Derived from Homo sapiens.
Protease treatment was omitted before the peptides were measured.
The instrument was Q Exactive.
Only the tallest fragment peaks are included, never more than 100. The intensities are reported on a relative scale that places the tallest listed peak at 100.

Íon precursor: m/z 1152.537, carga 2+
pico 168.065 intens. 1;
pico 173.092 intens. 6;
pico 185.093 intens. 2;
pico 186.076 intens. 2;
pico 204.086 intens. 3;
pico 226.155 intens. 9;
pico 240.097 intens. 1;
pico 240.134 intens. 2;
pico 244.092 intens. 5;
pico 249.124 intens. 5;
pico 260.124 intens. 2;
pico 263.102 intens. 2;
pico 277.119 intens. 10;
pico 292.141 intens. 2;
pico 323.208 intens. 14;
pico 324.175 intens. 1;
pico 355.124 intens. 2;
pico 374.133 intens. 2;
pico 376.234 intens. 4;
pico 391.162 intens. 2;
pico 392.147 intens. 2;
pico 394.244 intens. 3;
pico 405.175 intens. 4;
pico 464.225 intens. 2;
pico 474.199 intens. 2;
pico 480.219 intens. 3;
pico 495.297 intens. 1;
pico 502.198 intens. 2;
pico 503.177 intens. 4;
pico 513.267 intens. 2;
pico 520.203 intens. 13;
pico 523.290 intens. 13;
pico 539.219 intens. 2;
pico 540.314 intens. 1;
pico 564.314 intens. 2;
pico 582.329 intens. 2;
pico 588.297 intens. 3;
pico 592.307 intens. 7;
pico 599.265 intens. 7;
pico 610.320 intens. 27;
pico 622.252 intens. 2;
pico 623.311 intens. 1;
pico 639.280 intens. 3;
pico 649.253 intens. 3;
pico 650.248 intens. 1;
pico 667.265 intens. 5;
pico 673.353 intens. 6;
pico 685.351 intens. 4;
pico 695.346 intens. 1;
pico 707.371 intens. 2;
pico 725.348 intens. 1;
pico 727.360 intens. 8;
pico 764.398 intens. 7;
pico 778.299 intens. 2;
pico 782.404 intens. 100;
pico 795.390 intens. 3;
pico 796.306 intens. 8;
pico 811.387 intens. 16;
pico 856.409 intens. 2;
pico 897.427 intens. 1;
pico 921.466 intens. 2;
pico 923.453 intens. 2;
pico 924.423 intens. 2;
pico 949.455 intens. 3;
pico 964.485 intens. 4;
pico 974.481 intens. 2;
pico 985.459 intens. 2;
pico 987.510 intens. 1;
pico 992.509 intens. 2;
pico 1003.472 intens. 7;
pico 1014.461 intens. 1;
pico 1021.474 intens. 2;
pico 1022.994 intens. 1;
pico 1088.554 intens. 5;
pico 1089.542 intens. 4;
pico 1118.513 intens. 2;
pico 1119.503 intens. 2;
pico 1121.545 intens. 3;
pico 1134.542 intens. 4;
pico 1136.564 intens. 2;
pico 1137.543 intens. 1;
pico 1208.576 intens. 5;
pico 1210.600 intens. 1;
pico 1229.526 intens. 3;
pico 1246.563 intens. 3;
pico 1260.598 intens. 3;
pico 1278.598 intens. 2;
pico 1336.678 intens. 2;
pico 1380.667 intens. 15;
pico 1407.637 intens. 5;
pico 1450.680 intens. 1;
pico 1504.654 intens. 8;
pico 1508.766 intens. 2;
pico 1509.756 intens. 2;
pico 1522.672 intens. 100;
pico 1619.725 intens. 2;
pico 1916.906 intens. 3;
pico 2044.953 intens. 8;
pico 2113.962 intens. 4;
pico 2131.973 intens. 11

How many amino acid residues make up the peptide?
20 residues long.

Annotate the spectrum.
- y_2, 173.092
- y_3, 260.124
- y_6, 588.297
- y_7, 685.351
- y_8, 782.404
- y_9, 897.427
- y_13, 1380.667
- y_14, 1508.766
- b_2, 277.119
- b_3, 405.175
- b_4, 520.203
- b_5, 667.265
- b_6, 796.306
- b_7, 924.423
- b_8, 1021.474
- b_10, 1278.598
- b_11, 1407.637
- b_12, 1522.672
- b_13, 1619.725
- b_17, 2044.953
- b_17++, 1022.994
- b_18, 2131.973
- y_8-H2O, 764.398
- b_4-H2O, 502.198
- b_4-NH3, 503.177
- b_5-H2O, 649.253
- b_5-NH3, 650.248
- b_6-H2O, 778.299
- b_10-H2O, 1260.598
- b_12-H2O, 1504.654
- b_16-H2O++, 949.455
- b_18-H2O, 2113.962
- a_2, 249.124
- a_5, 639.280
- internal SP, 185.093
- internal KP, 226.155
- internal QD, 244.092
- internal DF, 263.102
- internal PPK, 323.208
- internal DFE-H2O, 374.133
- internal QDF, 391.162
- internal DFE, 392.147
- internal PPKA, 394.244
- internal PKAES, 513.267
- internal PPKAE, 523.290
- internal PKEED, 599.265
- internal PPKAES, 610.320
- y_14 13C, 1509.756

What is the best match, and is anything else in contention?
FEQDFEKPKEEDPPKAESPG, probability 99%

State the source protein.
Enamelin (ENAM, Q9NRM1), residues 220 to 239.